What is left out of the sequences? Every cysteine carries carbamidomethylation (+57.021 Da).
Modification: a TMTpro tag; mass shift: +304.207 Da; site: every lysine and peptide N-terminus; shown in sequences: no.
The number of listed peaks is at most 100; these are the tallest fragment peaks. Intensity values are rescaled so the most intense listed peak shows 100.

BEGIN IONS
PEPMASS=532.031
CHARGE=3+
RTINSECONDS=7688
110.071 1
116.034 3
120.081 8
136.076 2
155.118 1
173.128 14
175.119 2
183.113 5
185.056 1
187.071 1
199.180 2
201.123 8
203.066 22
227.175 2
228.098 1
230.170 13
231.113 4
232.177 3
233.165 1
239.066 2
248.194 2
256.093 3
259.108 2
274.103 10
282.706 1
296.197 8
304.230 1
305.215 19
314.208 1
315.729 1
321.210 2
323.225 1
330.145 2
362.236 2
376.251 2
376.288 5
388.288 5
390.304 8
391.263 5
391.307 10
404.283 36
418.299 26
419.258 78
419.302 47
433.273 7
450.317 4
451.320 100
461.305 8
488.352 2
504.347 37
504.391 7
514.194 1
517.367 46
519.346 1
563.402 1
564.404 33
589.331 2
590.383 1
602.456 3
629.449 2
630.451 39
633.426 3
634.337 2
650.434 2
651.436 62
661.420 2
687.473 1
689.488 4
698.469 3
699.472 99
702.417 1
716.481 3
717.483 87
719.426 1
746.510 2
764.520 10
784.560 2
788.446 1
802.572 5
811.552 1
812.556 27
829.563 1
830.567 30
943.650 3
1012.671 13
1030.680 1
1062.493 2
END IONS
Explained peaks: 451.320 y1 | 699.472 b4-H2O | 717.483 b4 | 651.436 y3 | 517.367 b2 | 630.451 b3 | 404.283 b1 | 564.404 y2 | 830.567 b5 | 812.556 b5-H2O | 305.215 cleaved tag | 173.128 LS-CO internal | 1012.671 b7-H2O | 764.520 y4 | 201.123 LS internal | 296.197 LLS-H2O internal | 376.288 a1 | 802.572 a5 | 183.113 LS-H2O internal | 689.488 a4 | 633.426 y3-H2O | 943.650 b6 | 602.456 a3 | 199.180 LL-CO internal | 746.510 y4-H2O | 227.175 LL internal | 282.706 y2(2+) | 314.208 LLS internal | 1030.680 b7
Peptide matches: {"VLLSLLSIK": "very strong, 99%"}
PTMs: only the fixed ones
Bonds covered: 8 of 8
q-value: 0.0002
From protein: DDB1- and CUL4-associated factor 1 (Dcaf1, Q80TR8)
Observed mass: 1593.071 Da
Order not shown by the fragments: none

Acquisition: The sample is from Mus musculus. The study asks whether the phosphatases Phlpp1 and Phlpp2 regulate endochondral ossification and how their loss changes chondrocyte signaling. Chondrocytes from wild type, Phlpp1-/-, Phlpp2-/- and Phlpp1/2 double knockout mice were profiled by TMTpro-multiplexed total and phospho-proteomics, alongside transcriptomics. The sample: material: chondrocytes; extract: total protein (unenriched); fraction: 07. Digestion of the proteins employed trypsin. Instrument = Orbitrap Fusion Lumos.